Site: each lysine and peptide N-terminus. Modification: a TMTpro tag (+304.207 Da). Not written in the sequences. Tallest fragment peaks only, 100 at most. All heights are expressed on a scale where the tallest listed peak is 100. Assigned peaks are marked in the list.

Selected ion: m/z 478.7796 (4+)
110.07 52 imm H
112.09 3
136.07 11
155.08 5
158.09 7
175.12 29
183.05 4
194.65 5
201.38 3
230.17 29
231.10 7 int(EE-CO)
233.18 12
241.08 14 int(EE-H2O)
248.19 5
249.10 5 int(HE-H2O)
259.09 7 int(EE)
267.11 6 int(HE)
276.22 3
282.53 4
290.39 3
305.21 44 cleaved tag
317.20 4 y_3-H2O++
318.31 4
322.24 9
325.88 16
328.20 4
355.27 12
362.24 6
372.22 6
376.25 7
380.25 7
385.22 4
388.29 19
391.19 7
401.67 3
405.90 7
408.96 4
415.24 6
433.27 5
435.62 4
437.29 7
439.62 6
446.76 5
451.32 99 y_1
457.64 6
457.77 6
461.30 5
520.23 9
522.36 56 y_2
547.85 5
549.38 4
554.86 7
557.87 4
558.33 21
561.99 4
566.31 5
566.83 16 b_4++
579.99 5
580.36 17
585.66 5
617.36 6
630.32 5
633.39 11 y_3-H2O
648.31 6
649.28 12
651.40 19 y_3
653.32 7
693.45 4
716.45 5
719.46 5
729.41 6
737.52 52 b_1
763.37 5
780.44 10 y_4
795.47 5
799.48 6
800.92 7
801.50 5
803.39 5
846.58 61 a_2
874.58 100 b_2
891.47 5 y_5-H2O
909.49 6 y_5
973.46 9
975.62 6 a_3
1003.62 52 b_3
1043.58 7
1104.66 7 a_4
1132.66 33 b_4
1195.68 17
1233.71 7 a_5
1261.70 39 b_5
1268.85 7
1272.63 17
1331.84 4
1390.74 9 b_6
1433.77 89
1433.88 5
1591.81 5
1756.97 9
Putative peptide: KHEEEEAK
Estimated probability: 99%
PTMs: only the fixed ones
Chemical formula: C65[13C]21H141N15[15N]6O26
Precursor error: +0.5 ppm
Source protein: Proteasome subunit alpha type-4 (Psma4, Q9R1P0)
Residues: 239-246
Neutral mass: 1911.089 Da
Order taken from the database: none

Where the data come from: The origin of the sample is Mus musculus. Recorded for this sample: strain: C57BL/6J; genotype: wild type; mixed in run: ages 6, 15, 24 and 30 months. Protein cleavage by trypsin. Mass spectrometer used: Orbitrap Fusion Lumos.